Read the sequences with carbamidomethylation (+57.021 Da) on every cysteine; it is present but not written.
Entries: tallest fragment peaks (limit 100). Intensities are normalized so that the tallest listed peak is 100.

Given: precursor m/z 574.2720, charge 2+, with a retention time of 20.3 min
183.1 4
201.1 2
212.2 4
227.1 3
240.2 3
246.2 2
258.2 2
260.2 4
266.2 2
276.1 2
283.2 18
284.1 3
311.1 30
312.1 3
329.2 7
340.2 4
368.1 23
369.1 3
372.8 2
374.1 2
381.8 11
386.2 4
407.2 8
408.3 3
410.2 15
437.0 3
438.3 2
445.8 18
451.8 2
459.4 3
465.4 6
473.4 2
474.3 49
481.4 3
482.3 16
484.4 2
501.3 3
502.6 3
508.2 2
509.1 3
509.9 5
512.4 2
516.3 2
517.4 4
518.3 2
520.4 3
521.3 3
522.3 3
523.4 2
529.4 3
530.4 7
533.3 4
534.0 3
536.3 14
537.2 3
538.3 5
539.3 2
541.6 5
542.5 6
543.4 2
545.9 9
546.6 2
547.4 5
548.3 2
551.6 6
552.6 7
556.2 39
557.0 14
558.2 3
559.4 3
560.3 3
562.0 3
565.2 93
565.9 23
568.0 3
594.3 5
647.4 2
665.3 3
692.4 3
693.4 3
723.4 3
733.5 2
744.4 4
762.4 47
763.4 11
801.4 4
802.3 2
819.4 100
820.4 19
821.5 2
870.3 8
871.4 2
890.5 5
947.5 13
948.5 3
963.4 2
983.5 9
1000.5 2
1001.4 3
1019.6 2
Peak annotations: 260.2 [y2+ +LK]; 407.2 [y3+ +M[+15.9949]]; 536.3 [y4+ +E]; 665.3 [y5+ +E]; 762.4 [y6+ +P]; 381.8 [y6++]; 819.4 [y7+ +G]; 410.2 [y7++]; 890.5 [y8+ +A]; 445.8 [y8++]; 947.5 [y9+ +G]; 474.3 [y9++]; 201.1 [b2+ +EA]; 258.2 [b3+ +G]; 329.2 [b4+ +A]; 386.2 [b5+ +G]; 1001.4 [b10+]; 647.4 [y5-H2O+]; 744.4 [y6-H2O+]; 801.4 [y7-H2O+]; 1000.5 [y10-H2O+]; 183.1 [b2-H2O+]; 240.2 [b3-H2O+]; 311.1 [b4-H2O+]; 368.1 [b5-H2O+]; 594.3 [b7-H2O+]; 723.4 [b8-H2O+]; 870.3 [b9-H2O+]; 983.5 [b10-H2O+]; 565.2 [p-H2O++]; 369.1 [b5-H2O+ isotope]; 408.3 [y3+ isotope]; 537.2 [y4+ isotope]; 763.4 [y6+ isotope]; 820.4 [y7+ isotope]; 871.4 [b9-H2O+ isotope]; 948.5 [y9+ isotope]
Candidate: EAGAGPEEM[+15.9949]LK
Est. probability: 99%
Modified residues: oxidation on M9; Calculated mass: 1146.5227 Da; Backbone bonds with an ion: 9 of 10; Precursor neutral mass: 1146.529 Da

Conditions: Experimental condition: run type: standard; material: synthetic tryptic peptide pool. Precursors were fragmented using CID; instrument: Orbitrap Fusion ETD. Fragment m/z values are accurate only to about 0.5. The peptides are synthetic standards.